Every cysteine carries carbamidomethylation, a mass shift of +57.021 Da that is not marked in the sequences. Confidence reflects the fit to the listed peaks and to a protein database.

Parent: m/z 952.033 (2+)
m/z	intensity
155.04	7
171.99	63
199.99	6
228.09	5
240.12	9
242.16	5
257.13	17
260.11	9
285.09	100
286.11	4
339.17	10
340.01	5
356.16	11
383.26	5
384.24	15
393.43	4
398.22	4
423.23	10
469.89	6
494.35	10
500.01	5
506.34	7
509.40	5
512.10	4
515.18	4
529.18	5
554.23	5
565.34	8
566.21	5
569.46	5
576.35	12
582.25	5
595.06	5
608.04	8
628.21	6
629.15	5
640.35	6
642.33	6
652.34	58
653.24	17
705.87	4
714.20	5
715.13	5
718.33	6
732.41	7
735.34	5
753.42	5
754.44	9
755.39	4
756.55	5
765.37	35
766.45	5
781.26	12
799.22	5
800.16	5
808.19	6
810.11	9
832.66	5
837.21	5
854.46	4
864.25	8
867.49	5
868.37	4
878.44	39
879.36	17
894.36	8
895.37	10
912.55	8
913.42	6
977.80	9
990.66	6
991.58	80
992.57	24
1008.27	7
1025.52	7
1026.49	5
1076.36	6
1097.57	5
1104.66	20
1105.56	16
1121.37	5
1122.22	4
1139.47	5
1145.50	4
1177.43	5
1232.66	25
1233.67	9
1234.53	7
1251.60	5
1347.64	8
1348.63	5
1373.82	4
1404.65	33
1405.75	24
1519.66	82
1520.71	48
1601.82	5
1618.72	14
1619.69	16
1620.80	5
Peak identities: 260.11: y2, 423.23: y3, 494.35: y4, 565.34: y5, 652.34: y6, 765.37: y7, 878.44: y8, 991.58: y9, 1104.66: y10, 1232.66: y11, 1347.64: y12, 1404.65: y13, 1519.66: y14, 1618.72: y15, 810.11: y15++, 171.99: b2, 285.09: b3, 384.24: b4, 799.22: b8, 1025.52: b10, 1251.60: b12, 242.16: y2-H2O, 608.04: y11-H2O++, 1601.82: y15-NH3, 155.04: b2-NH3, 781.26: b8-H2O, 894.36: b9-H2O, 895.37: b9-NH3, 257.13: a3, 356.16: a4, 766.45: y7 13C, 879.36: y8 13C, 992.57: y9 13C, 1026.49: b10 13C, 1105.56: y10 13C, 1233.67: y11 13C, 1348.63: y12 13C, 1405.75: y13 13C, 1520.71: y14 13C, 1619.69: y15 13C
Candidate sequences:
1) GNIVDGDQILLISAAYLK: 0.99
Modifications: none
Monoisotopic mass: 1902.0462 Da
Share of listed intensity explained: 72%
Bond coverage: 15 of 17
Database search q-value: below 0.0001
Protein: Phosphoglucosamine mutase (glmM, D6GS12)
Neutral mass: 1902.051 Da
Order not shown by the fragments: G1-N2, L17-K18

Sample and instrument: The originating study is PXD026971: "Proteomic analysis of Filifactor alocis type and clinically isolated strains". Species of origin: Filifactor alocis. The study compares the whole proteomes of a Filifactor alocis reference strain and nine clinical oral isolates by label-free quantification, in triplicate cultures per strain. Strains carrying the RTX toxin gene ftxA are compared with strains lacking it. Experimental condition: material: cells; medium: fastidious anaerobe agar; time: 3 days; extract: tryptic digest (PreOmics iST). The digest was prepared with trypsin. Instrument: Orbitrap Fusion, HCD. Fragment tolerance: 0.5 m/z.